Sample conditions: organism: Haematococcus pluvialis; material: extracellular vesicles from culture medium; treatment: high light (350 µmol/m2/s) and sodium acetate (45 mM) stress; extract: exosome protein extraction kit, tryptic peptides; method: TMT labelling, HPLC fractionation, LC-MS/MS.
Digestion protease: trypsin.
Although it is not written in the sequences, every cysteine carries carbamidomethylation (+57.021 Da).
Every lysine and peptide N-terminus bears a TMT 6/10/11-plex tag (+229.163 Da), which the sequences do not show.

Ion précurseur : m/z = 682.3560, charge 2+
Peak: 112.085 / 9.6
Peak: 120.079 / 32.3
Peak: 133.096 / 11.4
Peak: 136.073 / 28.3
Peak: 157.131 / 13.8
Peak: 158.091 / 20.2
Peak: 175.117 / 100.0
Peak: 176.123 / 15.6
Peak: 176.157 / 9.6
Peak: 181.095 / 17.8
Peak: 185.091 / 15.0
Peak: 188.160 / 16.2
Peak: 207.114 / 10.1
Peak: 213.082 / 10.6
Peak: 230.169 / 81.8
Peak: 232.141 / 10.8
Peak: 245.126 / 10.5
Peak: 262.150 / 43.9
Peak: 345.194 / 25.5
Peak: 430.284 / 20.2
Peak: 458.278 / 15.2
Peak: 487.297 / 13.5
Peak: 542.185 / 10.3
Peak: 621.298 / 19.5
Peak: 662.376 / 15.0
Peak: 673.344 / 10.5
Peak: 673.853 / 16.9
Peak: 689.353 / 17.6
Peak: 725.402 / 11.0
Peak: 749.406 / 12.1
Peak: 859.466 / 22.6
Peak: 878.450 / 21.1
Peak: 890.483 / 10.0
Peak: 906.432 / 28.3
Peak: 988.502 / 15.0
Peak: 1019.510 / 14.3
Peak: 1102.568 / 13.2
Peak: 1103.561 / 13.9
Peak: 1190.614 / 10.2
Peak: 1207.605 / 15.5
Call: DLPTSFPDSR, 99%
Molecular formula: C57[13C]4H95N14[15N]O20
Monoisotopic mass: 1362.6982 Da
Precursor error: -0.6 ppm
Intensity explained: 59%
Bonds covered: 6 of 9
Identified fragments:
175.117,y1
262.150,y2
621.298,y5
906.432,y8
1019.510,y9
345.194,b1
458.278,b2
890.483,b6
1102.568,b8
158.091,y1-NH3
245.126,y2-NH3
725.402,b5-H2O
430.284,a2
673.344,prec-H2O^2
673.853,prec-NH3^2
120.079,F immonium
230.169,whole tag